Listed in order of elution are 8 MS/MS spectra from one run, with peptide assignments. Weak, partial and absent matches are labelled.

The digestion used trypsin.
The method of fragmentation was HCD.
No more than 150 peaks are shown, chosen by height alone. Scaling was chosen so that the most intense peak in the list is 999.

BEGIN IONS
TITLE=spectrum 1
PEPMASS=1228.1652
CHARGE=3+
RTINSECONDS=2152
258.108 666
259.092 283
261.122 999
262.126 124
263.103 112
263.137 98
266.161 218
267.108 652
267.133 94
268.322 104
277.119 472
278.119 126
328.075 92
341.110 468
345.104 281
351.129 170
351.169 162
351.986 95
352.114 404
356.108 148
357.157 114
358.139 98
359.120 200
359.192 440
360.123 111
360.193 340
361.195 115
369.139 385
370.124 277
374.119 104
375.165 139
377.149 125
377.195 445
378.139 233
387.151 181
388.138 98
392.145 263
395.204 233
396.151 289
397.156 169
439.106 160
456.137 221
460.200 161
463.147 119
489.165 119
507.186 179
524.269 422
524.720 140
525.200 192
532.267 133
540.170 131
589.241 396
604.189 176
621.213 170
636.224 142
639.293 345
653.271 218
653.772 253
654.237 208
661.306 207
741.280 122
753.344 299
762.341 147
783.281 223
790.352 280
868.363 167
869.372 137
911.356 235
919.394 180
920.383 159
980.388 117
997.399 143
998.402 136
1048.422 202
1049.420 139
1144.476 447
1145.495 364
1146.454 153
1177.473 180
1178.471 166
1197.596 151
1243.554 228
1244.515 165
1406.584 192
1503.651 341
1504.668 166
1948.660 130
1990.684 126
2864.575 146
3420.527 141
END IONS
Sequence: HKEHEEEEEQEQ(+0.98)EEDENPYVFEDNDFETK, 0.60; HKEHEEEEEQEQEEDEN(+0.98)PYVFEDNDFETK, 0.10; HKEHEEEEEQEQEEDENPYVFEDNDFETK at M+1, 0.10; HKEHEEEEEQ(+0.98)EQEEDENPYVFEDNDFETK, 0.05
Matched peaks, assuming the first: 524.27 y4, 639.29 y5, 753.34 y6, 868.36 y7, 997.40 y8, 1144.48 y9, 1243.55 y10, 1406.58 y11, 1503.65 y12, 266.16 b2, 395.20 b3, 532.27 b4, 661.31 b5, 790.35 b6, 919.39 b7, 460.20 b7 2+, 1048.42 b8, 524.72 b8 2+, 1177.47 b9, 589.24 b9 2+, 653.27 b10 2+, 911.36 b14 2+, 359.19 y3-H2O, 980.39 y8-NH3, 1244.52 y20-H2O 2+, 377.20 b3-H2O, 341.11 int DEN-H2O, 345.10 int DND, 356.11 int EED-H2O, 359.12 int DEN, 360.19 int PYV, 369.14 int EEQ-H2O, 370.12 int EEE-H2O, 374.12 int EED, 375.17 int NPY, 378.14 int EHE-H2O, 387.15 int EEQ, 388.14 int EEE, 392.15 int FED, 396.15 int EHE, 361.20 int PYV iso1, 397.16 int EHE iso1, 653.77 b10 2+ iso1, 869.37 y7 iso1, 998.40 y8 iso1, 1049.42 b8 iso1, 1178.47 b9 iso1

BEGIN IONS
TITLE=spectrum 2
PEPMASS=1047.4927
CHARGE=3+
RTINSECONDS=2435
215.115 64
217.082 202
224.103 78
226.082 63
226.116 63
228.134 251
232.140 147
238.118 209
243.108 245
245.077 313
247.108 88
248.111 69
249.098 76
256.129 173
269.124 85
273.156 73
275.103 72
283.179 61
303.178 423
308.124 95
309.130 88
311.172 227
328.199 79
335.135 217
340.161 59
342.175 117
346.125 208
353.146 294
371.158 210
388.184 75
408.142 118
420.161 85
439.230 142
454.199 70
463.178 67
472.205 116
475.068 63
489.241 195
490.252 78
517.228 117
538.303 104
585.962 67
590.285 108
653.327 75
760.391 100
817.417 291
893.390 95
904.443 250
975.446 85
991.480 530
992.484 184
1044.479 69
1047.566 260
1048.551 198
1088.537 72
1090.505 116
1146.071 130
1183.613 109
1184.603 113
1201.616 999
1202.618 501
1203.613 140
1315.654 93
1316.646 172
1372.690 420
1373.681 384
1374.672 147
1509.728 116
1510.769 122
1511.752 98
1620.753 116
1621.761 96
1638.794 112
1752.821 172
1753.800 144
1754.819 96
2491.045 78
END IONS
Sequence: K(+43.01)TDEYGNPVNQVDQHGNPISSGGLTGEAGR, 0.75; (+43.01)-KTDEYGNPVNQVDQHGNPISSGGLTGEAGR, 0.15
Matched peaks, assuming the first: 232.14 y2, 303.18 y3, 489.24 y5, 590.29 y6, 760.39 y8, 817.42 y9, 904.44 y10, 991.48 y11, 1201.62 y13, 1315.65 y14, 1372.69 y15, 1509.73 y16, 1752.82 y18, 273.16 b2, 388.18 b3, 517.23 b4, 215.12 y2-NH3, 472.21 y5-NH3, 1183.61 y13-H2O, 1184.60 y13-NH3, 1620.75 y17-NH3, 1088.54 y22-NH3 2+, 256.13 b2-NH3, 371.16 b3-NH3, 217.08 int TD, 228.13 int QV, 243.11 int NQ, 245.08 int DE, 269.12 int GNP, 309.13 int HGN, 311.17 int NPV, 335.14 int YGN, 342.18 int VNQ, 346.13 int TDE, 408.14 int DEY, 439.23 int PVNQ, 653.33 int PVNQVD, 992.48 y11 iso1, 1202.62 y13 iso1, 1203.61 y13 iso2, 1621.76 y17-NH3 iso1

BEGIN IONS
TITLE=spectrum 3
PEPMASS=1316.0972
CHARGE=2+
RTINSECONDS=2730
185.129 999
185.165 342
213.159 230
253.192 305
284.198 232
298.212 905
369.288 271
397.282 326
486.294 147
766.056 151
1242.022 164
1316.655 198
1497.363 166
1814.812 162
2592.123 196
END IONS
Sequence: IALVIDGEGELEMAC(+57.02)PHMPSSSSNS, 0.60
Matched peaks: 185.13 b2, 298.21 b3, 397.28 b4, 369.29 a4, 185.17 int LV-CO, 213.16 int LV, 284.20 int ALV

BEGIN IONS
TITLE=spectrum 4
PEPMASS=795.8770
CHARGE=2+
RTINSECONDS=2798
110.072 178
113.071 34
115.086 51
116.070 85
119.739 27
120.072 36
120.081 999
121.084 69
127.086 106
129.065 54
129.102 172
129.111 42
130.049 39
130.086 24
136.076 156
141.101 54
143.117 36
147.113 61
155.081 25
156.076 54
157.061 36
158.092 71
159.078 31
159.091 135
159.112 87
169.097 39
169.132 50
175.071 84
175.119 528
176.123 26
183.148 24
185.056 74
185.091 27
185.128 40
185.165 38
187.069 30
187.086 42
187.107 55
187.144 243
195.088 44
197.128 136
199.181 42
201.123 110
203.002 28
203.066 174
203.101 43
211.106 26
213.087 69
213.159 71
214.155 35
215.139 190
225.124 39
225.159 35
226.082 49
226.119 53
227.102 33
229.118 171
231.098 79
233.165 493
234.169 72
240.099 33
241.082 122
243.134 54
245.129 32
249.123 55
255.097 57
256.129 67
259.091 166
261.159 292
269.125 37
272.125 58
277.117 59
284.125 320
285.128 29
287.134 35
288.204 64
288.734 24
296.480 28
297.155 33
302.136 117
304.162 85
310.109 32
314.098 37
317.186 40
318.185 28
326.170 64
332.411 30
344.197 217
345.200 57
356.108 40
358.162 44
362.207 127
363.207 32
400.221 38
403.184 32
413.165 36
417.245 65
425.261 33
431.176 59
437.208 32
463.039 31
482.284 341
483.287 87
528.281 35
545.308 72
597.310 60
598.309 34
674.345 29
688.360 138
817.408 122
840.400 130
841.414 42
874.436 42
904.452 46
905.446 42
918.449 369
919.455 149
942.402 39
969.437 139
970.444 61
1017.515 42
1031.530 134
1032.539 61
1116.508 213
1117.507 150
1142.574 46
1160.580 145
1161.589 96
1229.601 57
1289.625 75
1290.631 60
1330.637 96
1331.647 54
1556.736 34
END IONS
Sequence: DSVEEITEE(+14.02)QLER, 0.90
Mass error: -1.6 ppm | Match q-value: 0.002
Matched peaks: 175.12 y1, 304.16 y2, 417.25 y3, 545.31 y4, 688.36 y5, 817.41 y6, 918.45 y7, 1031.53 y8, 1160.58 y9, 1289.63 y10, 203.07 b2, 302.14 b3, 431.18 b4, 158.09 y1-NH3, 287.13 y2-NH3, 400.22 y3-NH3, 528.28 y4-NH3, 1142.57 y9-H2O, 185.06 b2-H2O, 284.13 b3-H2O, 413.17 b4-H2O, 175.07 a2, 403.18 a4, 358.16 int VEE, 176.12 y1 iso1, 285.13 b3-H2O iso1, 919.46 y7 iso1, 1032.54 y8 iso1, 1161.59 y9 iso1, 1290.63 y10 iso1

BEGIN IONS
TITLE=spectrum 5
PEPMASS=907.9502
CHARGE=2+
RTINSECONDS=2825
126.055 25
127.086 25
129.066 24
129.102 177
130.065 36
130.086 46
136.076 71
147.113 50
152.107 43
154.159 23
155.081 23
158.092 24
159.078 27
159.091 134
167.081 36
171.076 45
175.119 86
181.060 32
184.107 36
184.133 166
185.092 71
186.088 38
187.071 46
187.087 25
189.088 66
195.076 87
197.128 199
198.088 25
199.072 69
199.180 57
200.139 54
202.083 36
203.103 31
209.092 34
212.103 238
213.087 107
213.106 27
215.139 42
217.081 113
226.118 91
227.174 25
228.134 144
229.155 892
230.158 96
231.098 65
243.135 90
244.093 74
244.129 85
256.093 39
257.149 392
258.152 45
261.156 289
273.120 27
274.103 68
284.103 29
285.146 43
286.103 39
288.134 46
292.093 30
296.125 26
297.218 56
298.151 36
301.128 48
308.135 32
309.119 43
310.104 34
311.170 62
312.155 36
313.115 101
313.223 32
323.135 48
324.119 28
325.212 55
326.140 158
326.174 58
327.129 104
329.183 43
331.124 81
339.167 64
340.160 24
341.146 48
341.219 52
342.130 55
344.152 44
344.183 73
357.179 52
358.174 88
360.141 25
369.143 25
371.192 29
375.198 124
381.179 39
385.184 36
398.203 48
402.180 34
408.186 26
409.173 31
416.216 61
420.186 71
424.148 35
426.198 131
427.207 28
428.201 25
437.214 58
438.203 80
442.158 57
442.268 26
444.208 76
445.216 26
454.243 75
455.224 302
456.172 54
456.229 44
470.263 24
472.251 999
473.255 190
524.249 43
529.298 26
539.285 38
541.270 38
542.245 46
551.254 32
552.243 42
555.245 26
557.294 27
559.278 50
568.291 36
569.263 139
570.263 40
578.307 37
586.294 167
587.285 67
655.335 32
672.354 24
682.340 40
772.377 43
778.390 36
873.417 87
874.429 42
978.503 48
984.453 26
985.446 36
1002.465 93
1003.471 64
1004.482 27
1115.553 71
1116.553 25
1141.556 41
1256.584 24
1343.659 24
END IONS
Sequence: IE(+14.02)SEGGLIETWNPNNK, 0.85
Mass error: +0.7 ppm | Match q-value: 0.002
Matched peaks: 147.11 y1, 261.16 y2, 375.20 y3, 472.25 y4, 586.29 y5, 772.38 y6, 873.42 y7, 1002.47 y8, 1115.55 y9, 257.15 b2, 344.18 b3, 1343.66 b12, 129.10 y1-H2O, 130.09 y1-NH3, 244.13 y2-NH3, 358.17 y3-NH3, 454.24 y4-H2O, 455.22 y4-NH3, 984.45 y8-H2O, 985.45 y8-NH3, 326.17 b3-H2O, 682.34 b7-H2O, 229.16 a2, 159.08 int EG-CO, 184.11 int NP-CO, 187.07 int EG, 189.09 int SE-CO, 199.07 int SE-H2O, 199.18 int LI-CO, 203.10 int E(+14.02)S-CO, 212.10 int NP, 213.09 int E(+14.02)S-H2O, 215.14 int IE-CO, 217.08 int SE, 227.17 int LI, 228.13 int GGL, 231.10 int E(+14.02)S, 243.14 int IE, 244.09 int EGG, 256.09 int SEG-H2O, 274.10 int SEG, 288.13 int TW, 301.13 int WN, 331.12 int SEGG, 341.22 int GGLI, 342.13 int E(+14.02)SE-H2O, 357.18 int EGGL, 360.14 int E(+14.02)SE, 402.18 int TWN, 159.09 imm(W), 213.11 int NP iso1, 230.16 a2 iso1, 258.15 b2 iso1, 456.23 y4-NH3 iso1, 473.26 y4 iso1, 1003.47 y8 iso1, 1004.48 y8 iso2, 1116.55 y9 iso1

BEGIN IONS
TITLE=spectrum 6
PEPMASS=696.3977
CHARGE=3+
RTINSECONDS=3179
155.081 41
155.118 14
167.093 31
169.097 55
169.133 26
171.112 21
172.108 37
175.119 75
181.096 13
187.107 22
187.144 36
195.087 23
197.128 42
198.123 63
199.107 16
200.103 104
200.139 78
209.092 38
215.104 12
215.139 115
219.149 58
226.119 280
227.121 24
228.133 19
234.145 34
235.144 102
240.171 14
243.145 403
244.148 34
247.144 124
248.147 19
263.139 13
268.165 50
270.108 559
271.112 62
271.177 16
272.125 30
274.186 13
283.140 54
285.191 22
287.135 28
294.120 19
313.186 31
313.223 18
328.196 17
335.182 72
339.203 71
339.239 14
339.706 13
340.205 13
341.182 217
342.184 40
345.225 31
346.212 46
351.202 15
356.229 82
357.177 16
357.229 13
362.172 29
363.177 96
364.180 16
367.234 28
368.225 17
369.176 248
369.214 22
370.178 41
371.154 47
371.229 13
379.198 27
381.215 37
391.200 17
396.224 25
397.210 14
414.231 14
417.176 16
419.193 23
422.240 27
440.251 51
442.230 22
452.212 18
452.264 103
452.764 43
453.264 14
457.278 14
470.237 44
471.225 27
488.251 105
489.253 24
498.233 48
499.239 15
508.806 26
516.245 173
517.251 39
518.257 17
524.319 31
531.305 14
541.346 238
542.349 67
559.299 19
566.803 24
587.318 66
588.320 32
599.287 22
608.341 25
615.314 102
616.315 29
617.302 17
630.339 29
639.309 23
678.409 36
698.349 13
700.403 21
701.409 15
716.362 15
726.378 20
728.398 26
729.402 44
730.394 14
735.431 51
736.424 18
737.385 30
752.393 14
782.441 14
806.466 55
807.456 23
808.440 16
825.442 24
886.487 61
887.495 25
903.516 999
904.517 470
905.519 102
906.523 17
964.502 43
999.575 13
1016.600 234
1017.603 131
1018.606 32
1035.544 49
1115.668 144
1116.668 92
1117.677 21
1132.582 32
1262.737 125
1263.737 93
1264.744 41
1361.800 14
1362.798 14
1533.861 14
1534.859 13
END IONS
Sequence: AK(+43.01)LTPGDVFVIPAGHPVAVR, 0.85
Mass error: +1.2 ppm
Matched peaks: 175.12 y1, 274.19 y2, 345.23 y3, 541.35 y5, 271.18 y5 2+, 678.41 y6, 735.43 y7, 806.47 y8, 903.52 y9, 452.26 y9 2+, 1016.60 y10, 508.81 y10 2+, 1115.67 y11, 1262.74 y12, 1361.80 y13, 1533.86 y15, 243.15 b2, 356.23 b3, 457.28 b4, 726.38 b7, 825.44 b8, 328.20 y3-NH3, 524.32 y5-NH3, 886.49 y9-NH3, 999.58 y10-NH3, 226.12 b2-NH3, 339.20 b3-NH3, 440.25 b4-NH3, 155.08 int PG, 167.09 int GH-CO, 169.10 int PA, 169.13 int PV-CO, 171.11 int VA, 181.10 int TP-H2O, 187.11 int DV-CO, 187.14 int LT-CO, 195.09 int GH, 197.13 int PV, 199.11 int TP, 215.10 int DV, 215.14 int LT, 219.15 int VF-CO, 247.14 int VF, 268.17 int PVA, 270.11 int PGD, 272.13 int GDV, 285.19 int K(+43.01)L, 346.21 int VFV, 362.17 int DVF, 363.18 int PAGH, 367.23 int PVAV, 369.18 int PGDV, 369.21 int LTPG, 371.15 int TPGD, 419.19 int GDVF, 516.25 int PGDVF, 559.30 int PAGHPV, 615.31 int PGDVFV, 227.12 b2-NH3 iso1, 244.15 b2 iso1, 248.15 int VF iso1, 271.11 int PGD iso1, 340.21 b3-NH3 iso1, 364.18 int PAGH iso1, 370.18 int PGDV iso1, 452.76 y9 2+ iso1, 453.26 y9 2+ iso2, 517.25 int PGDVF iso1, 518.26 int PGDVF iso2, 542.35 y5 iso1, 616.32 int PGDVFV iso1, 887.50 y9-NH3 iso1, 904.52 y9 iso1, 905.52 y9 iso2, 906.52 y9 iso3, 1017.60 y10 iso1, 1018.61 y10 iso2, 1116.67 y11 iso1, 1117.68 y11 iso2, 1263.74 y12 iso1, 1264.74 y12 iso2, 1362.80 y13 iso1, 1534.86 y15 iso1

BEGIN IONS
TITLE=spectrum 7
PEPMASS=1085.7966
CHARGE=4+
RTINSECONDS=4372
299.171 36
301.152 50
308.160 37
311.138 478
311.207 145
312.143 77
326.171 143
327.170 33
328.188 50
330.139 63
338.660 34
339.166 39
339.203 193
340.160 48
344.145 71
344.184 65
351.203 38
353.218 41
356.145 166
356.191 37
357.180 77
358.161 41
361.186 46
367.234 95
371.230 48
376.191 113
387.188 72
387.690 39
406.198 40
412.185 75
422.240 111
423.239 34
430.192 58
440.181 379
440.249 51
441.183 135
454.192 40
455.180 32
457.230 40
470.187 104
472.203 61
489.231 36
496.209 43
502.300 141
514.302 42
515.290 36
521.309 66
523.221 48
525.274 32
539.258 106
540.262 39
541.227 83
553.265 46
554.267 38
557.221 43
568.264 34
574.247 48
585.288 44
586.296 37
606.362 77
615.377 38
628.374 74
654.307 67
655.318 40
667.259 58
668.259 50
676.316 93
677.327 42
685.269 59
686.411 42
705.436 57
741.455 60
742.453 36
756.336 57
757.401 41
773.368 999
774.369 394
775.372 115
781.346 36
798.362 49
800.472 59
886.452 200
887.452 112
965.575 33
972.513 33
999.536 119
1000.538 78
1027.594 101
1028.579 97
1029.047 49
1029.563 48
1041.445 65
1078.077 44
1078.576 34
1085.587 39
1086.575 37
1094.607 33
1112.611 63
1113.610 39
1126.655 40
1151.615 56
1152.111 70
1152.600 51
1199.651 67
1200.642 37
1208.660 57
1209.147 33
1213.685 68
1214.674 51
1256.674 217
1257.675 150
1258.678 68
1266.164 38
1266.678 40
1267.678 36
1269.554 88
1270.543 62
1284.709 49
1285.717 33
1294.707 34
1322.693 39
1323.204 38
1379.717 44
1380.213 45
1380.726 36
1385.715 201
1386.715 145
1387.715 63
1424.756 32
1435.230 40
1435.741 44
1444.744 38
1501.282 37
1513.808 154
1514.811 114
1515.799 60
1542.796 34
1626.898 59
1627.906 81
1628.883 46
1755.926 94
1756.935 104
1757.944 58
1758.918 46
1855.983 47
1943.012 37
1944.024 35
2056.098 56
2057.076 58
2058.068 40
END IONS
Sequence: FYEITPEENSQLQDLDIFVNSVEIKEGSLLLPHYNSR at M+3, 0.75; FYEITPEEN(+0.98)SQLQDLDIFVNSVEIKEGSLLLPHYNSR at M+2, 0.15
Matched peaks, assuming the first: 376.19 y3, 539.26 y4, 676.32 y5, 338.66 y5 2+, 773.37 y6, 387.19 y6 2+, 886.45 y7, 999.54 y8, 1112.61 y9, 1199.65 y10, 1256.67 y11, 1385.72 y12, 1513.81 y13, 1626.90 y14, 1755.93 y15, 1078.08 y19 2+, 1151.62 y20 2+, 1379.72 y24 2+, 311.14 b2, 440.18 b3, 553.27 b4, 654.31 b5, 756.34 y6-NH3, 1094.61 y9-H2O, 1435.23 y25-NH3 2+, 412.19 a3, 525.27 a4, 301.15 int VNS, 326.17 int EIT-H2O, 330.14 int NSQ, 344.15 int DLD, 344.18 int EIT, 353.22 int EIK-H2O, 356.15 int PEE, 361.19 int FVN, 371.23 int EIK, 406.20 int YEI, 430.19 int NSVE, 457.23 int DLDI, 470.19 int PEEN, 472.20 int QDLD, 557.22 int PEENS, 312.14 b2 iso1, 387.69 y6 2+ iso1, 441.18 b3 iso1, 540.26 y4 iso1, 554.27 b4 iso1, 774.37 y6 iso1, 775.37 y6 iso2, 887.45 y7 iso1, 1000.54 y8 iso1, 1078.58 y19 2+ iso1, 1113.61 y9 iso1, 1152.11 y20 2+ iso1, 1257.68 y11 iso1, 1258.68 y11 iso2, 1380.21 y24 2+ iso1, 1386.72 y12 iso1, 1387.72 y12 iso2, 1435.74 y25-NH3 2+ iso1, 1514.81 y13 iso1, 1627.91 y14 iso1, 1756.94 y15 iso1, 1757.94 y15 iso2

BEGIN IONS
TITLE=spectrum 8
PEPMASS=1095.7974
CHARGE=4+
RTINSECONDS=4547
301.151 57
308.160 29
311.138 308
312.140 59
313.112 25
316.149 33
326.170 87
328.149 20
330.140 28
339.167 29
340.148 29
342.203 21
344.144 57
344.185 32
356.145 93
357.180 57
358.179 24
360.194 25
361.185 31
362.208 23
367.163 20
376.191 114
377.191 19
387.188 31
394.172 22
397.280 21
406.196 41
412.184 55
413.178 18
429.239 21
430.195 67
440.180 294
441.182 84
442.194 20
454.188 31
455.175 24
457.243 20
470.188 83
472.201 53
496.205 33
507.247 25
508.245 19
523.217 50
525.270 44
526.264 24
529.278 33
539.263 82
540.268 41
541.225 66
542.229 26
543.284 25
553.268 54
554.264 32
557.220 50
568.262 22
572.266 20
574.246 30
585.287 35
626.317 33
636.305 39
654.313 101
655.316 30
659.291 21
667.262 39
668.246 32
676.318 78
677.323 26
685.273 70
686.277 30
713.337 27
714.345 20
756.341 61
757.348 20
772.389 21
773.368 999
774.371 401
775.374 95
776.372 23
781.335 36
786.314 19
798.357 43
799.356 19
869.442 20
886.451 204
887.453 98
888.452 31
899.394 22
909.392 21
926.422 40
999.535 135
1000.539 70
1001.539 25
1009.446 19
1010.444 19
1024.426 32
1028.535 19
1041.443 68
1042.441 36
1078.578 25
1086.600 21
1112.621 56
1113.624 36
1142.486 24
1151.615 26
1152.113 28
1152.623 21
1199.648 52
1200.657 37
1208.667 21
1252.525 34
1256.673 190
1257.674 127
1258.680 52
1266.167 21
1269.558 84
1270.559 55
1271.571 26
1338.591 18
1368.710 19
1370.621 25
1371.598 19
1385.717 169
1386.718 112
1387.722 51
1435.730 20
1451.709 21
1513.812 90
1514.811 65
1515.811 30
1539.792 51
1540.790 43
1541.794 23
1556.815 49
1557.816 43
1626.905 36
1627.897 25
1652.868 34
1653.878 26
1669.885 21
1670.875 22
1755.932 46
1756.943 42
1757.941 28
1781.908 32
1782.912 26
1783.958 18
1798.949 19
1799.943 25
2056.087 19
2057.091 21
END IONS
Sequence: unknown